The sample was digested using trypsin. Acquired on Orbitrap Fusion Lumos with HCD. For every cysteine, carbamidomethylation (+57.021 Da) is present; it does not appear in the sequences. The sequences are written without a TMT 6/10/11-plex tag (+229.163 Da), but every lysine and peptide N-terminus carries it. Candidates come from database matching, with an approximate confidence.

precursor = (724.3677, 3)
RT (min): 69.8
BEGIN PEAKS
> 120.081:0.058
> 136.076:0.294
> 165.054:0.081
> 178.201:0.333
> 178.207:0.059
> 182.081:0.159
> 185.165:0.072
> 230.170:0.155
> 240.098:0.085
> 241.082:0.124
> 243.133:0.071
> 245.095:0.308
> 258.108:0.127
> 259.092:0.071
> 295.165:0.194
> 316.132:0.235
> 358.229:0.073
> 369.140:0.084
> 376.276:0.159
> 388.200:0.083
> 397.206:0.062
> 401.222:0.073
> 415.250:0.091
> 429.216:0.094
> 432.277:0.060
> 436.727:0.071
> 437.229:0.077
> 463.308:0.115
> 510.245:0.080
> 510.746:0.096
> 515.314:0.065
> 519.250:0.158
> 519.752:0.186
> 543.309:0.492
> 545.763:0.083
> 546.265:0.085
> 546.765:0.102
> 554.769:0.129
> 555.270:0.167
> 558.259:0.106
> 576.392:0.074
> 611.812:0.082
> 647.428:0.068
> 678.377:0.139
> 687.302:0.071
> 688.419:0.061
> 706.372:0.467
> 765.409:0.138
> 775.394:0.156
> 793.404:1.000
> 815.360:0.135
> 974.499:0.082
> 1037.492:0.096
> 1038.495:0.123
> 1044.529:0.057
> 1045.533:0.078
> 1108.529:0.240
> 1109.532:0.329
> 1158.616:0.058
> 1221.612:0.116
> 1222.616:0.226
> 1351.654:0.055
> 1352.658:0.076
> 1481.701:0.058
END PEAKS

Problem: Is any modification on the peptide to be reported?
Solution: Yes. Mods: oxidation on M7.

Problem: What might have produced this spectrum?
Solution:
#1 QGQYSPM[Oxidation]AIEEQVAVIY | high, 95%

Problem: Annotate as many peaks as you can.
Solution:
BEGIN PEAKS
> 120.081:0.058 n/a
> 136.076:0.294 imm Y
> 165.054:0.081 n/a
> 178.201:0.333 n/a
> 178.207:0.059 n/a
> 182.081:0.159 y1
> 185.165:0.072 n/a
> 230.170:0.155 intact tag
> 240.098:0.085 n/a
> 241.082:0.124 n/a
> 243.133:0.071 n/a
> 245.095:0.308 n/a
> 258.108:0.127 n/a
> 259.092:0.071 n/a
> 295.165:0.194 y2
> 316.132:0.235 PM[Oxidation]A internal
> 358.229:0.073 b1
> 369.140:0.084 n/a
> 376.276:0.159 n/a
> 388.200:0.083 n/a
> 397.206:0.062 n/a
> 401.222:0.073 n/a
> 415.250:0.091 b2
> 429.216:0.094 PM[Oxidation]AI internal
> 432.277:0.060 n/a
> 436.727:0.071 n/a
> 437.229:0.077 n/a
> 463.308:0.115 n/a
> 510.245:0.080 n/a
> 510.746:0.096 n/a
> 515.314:0.065 a3
> 519.250:0.158 n/a
> 519.752:0.186 n/a
> 543.309:0.492 b3
> 545.763:0.083 n/a
> 546.265:0.085 n/a
> 546.765:0.102 n/a
> 554.769:0.129 n/a
> 555.270:0.167 n/a
> 558.259:0.106 PM[Oxidation]AIE internal
> 576.392:0.074 n/a
> 611.812:0.082 n/a
> 647.428:0.068 n/a
> 678.377:0.139 a4
> 687.302:0.071 PM[Oxidation]AIEE internal
> 688.419:0.061 n/a
> 706.372:0.467 b4
> 765.409:0.138 a5
> 775.394:0.156 b5-H2O
> 793.404:1.000 b5
> 815.360:0.135 n/a
> 974.499:0.082 n/a
> 1037.492:0.096 b7
> 1038.495:0.123 b7 isotope
> 1044.529:0.057 b8-CH4SO
> 1045.533:0.078 n/a
> 1108.529:0.240 b8
> 1109.532:0.329 b8 isotope
> 1158.616:0.058 n/a
> 1221.612:0.116 b9
> 1222.616:0.226 n/a
> 1351.654:0.055 n/a
> 1352.658:0.076 n/a
> 1481.701:0.058 n/a
END PEAKS

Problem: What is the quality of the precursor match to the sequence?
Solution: The calculated m/z is 724.3679, so the error is -0.3 ppm.

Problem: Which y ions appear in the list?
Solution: y1 and y2.